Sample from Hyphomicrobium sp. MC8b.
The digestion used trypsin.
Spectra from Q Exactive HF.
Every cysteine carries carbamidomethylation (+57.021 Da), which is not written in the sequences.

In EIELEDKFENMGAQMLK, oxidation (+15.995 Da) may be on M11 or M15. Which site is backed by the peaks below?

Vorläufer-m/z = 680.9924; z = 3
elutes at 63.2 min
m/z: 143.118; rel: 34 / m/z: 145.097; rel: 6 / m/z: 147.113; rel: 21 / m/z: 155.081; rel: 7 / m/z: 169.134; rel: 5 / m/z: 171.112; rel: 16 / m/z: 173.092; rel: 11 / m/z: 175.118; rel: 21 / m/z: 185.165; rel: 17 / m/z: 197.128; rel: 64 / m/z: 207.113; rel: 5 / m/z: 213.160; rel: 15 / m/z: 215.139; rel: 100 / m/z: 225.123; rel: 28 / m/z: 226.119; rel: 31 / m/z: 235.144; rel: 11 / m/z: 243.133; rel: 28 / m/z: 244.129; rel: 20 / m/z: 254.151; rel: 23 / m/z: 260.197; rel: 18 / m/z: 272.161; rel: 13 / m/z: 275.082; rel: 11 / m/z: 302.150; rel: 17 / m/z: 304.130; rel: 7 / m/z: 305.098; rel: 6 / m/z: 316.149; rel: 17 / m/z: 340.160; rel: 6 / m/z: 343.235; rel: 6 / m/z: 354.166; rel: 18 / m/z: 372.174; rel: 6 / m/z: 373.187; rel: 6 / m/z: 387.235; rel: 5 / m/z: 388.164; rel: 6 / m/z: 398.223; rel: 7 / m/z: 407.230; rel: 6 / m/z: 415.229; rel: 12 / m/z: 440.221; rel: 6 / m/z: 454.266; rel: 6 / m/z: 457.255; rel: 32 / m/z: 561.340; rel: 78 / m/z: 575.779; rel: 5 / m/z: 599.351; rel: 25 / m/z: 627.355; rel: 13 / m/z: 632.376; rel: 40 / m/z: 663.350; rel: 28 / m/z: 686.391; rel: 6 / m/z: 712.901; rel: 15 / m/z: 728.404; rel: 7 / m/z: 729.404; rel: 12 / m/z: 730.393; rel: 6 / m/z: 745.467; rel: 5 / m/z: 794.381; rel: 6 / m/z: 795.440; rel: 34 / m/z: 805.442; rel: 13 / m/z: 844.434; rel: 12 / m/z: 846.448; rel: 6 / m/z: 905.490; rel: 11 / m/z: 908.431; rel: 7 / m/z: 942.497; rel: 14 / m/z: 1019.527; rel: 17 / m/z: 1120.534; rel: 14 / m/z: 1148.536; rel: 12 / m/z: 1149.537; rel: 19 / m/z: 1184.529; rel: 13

The assignment to M15 agrees with y3+ at 407.230 and y6+ at 663.350, while the assignment to M11 does not. The site of modification is M15; the peptide is EIELEDKFENMGAQM[+15.9949]LK.

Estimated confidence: confident
Interpreted peaks:
147.11: y1+
215.14: a2+
225.12: b2-H2O+
243.13: b2+
260.20: y2+
343.24: y3-CH4SO+
354.17: b3-H2O+
372.17: b3+
388.16: internal MGAQ
407.23: y3+
599.35: y6-CH4SO+
663.35: y6+
730.39: y7-CH4SO+
794.38: y7+
844.43: y8-CH4SO+
908.43: y8+
1120.53: y10-CH4SO+
1184.53: y10+
Probable second peptide in the scan: GITANCIAPGFIK/2 at m/z 681.37, with b2+ 171.11, b3+ 272.16, y5+ 561.34, y6+ 632.38, y8+ 905.49, y9+ 1019.53